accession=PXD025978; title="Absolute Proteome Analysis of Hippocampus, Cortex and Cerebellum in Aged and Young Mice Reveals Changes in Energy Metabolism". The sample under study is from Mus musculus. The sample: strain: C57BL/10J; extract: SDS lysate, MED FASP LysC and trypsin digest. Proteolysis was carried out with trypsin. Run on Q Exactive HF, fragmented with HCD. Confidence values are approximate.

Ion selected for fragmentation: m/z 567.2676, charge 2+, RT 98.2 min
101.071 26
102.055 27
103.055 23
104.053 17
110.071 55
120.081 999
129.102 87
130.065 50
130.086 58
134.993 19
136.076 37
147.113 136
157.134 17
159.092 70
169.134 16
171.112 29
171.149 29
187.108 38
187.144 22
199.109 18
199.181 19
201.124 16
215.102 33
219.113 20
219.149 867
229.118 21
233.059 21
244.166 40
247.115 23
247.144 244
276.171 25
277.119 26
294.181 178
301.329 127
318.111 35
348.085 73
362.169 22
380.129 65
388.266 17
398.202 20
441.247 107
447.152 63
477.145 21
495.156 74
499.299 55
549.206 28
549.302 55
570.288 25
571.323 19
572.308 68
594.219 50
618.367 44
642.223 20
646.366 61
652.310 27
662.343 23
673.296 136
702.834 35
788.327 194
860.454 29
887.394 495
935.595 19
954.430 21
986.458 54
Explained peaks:
147.11: y1+ +K
294.18: y2+ +F
441.25: y3+ +F
570.29: y4+ +E
673.30: y5+ +C
788.33: y6+ +D
887.39: y7+ +V
986.46: y8+ +V
247.14: b2+ +FV
129.10: y1-H2O+
130.09: y1-NH3+
276.17: y2-H2O+
219.15: a2+
187.11: internal-VD-CO
215.10: internal-VD
233.06: internal-CE
277.12: internal-EF
318.11: internal-VDC
348.09: internal-DCE
380.13: internal-CEF
447.15: internal-VDCE
495.16: internal-DCEF
102.06: E immonium
120.08: F immonium
Peptide matches:
1. FVVDCEFFK 99%
Explained intensity: 75%
Cleavages seen: 8 of 8
Protein match: GPI inositol-deacylase (Pgap1, Q3UUQ7)
Precursor neutral mass: 1132.521 Da
Residues the ladder does not order: none